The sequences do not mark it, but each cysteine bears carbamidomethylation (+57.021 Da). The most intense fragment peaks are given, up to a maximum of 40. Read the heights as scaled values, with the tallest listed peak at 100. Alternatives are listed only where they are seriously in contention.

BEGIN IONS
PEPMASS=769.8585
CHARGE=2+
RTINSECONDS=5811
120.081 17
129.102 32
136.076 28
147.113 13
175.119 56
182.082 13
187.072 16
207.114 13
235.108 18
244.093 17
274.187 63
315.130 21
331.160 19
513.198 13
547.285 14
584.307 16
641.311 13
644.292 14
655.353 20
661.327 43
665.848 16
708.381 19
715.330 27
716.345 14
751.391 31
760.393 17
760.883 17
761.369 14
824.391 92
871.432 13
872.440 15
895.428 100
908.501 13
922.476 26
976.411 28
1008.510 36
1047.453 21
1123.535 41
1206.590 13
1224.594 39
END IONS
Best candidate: ADQTDLAYNTGDVR
Match confidence: 99%
Other possibilities: none
Modifications: none
Chemical formula: C63H99N19O26
Theoretical neutral mass: 1537.7009 Da
Precursor mass error: +1.0 ppm
Explained intensity: 63%
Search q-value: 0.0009
Neutral mass: 1537.702 Da
Identified fragments: {"y_8": 895.43, "y_7": 824.39, "y_2": 274.19, "y_1": 175.12, "y_6": 661.33, "y_10": 1123.54, "y_11": 1224.59, "y_9": 1008.51, "immonium Y": 136.08, "b_7": 715.33, "b_3": 315.13, "int(AY)": 235.11, "int(DQ)": 244.09, "b_2": 187.07, "b_6": 644.29, "y_5": 547.29, "y_11-H2O": 1206.59, "b_5-H2O": 513.20, "int(AY-CO)": 207.11}

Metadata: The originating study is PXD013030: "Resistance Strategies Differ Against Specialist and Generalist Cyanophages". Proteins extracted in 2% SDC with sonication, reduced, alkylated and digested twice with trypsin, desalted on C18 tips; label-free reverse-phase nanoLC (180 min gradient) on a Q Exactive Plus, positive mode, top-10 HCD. Sample details: organism: Synechococcus; treatment: cyanophage infection. Digested with trypsin. Precursor fragmentation: HCD.